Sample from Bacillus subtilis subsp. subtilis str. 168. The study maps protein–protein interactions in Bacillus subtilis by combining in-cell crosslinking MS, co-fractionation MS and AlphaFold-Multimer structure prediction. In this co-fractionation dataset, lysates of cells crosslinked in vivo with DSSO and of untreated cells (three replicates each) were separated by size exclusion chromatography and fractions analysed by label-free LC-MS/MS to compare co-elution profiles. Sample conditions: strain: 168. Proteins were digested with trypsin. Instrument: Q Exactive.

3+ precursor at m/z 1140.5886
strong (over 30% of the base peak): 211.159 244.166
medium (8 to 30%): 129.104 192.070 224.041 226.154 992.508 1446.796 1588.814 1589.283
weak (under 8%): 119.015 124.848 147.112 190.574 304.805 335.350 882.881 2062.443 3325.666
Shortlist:
* KHSKPTQANPQGGISNQEAPIHVSNVMPLDPK [0.60]
Observed mass: 3418.744 Da
Fragment ions: y1-H2O at 129.10, y1 at 147.11, y2-H2O at 226.15, y2 at 244.17, b9 at 992.51, y13 at 1446.80, b30^2 at 1588.81